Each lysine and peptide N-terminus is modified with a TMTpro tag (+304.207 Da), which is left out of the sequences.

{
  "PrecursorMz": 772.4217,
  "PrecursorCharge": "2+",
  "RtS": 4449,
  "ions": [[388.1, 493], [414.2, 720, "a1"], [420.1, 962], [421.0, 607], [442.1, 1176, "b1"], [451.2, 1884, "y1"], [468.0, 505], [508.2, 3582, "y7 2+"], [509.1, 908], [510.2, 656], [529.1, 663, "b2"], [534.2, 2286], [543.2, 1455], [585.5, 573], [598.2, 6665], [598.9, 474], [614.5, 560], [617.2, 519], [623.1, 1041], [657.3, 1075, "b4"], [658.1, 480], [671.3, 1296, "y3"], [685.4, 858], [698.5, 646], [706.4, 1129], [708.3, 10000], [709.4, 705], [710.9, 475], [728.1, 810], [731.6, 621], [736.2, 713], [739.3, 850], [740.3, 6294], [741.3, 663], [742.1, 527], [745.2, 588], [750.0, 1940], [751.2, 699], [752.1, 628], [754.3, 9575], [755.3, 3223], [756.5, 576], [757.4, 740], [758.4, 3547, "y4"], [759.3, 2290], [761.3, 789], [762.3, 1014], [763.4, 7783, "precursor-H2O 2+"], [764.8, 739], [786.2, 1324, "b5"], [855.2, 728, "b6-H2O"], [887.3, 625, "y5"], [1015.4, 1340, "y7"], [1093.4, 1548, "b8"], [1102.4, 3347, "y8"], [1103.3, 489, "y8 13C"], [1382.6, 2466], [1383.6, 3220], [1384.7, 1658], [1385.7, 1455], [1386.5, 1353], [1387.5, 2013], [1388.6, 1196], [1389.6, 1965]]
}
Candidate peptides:
* HSGAESGYK, probability 99%
Theoretical neutral mass: 1542.8288 Da
Precursor mass error: +0.1 ppm
Explained intensity: 28%
Bond coverage: 6 of 8
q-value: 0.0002
Organism: Mus musculus
Residues whose order the peaks leave open: G3-A4, G7-Y8

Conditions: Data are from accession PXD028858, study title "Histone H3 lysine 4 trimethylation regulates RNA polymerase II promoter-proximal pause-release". Species of origin: Mus musculus. Sample conditions: strain: E14 embryonic stem cells, DPY30-mAID; material: cells; extract: immunoprecipitate; mixed conditions: vehicle (DMSO) 0 h and auxin 8 h; anti-RNA polymerase II and IgG control pull-downs. Digestion protease: trypsin. Data were collected with CID fragmentation on Orbitrap Fusion Lumos. The fragment scans are low resolution (about ±0.5 m/z).